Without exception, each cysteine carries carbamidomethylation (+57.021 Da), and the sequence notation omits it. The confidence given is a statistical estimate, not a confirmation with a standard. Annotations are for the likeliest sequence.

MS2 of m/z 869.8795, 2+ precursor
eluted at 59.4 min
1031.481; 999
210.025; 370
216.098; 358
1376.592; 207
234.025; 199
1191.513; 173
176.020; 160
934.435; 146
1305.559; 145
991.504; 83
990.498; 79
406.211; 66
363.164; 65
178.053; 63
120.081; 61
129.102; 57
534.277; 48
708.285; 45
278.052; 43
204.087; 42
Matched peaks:
* 406.21 = y3
* 534.28 = y4
* 934.44 = y8
* 1031.48 = y9
* 1191.51 = y10
* 1305.56 = y11
* 1376.59 = y12
* 216.10 = b2
* 363.16 = b3
* 708.29 = b6
* 129.10 = y1-H2O
* 120.08 = F immonium
Top hit: SQFANCPPSSEQMQK
Posterior probability: 99%
Not ruled out: none
Modified residues: only the fixed ones; Chemical formula: C71H111N21O26S2; Monoisotopic mass: 1737.7451 Da; Error: -0.3 ppm; Share of listed intensity explained: 70%; Source protein: Eukaryotic translation initiation factor 3 subunit M (eIF3m, Q7JVI3); Taxon: Drosophila melanogaster

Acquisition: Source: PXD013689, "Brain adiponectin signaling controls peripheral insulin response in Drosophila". Species sampled: Drosophila melanogaster. The sample: material: whole larvae lysate; extract: anti-Myc immunoprecipitation. Protein cleavage by trypsin. MS/MS acquired on Q Exactive.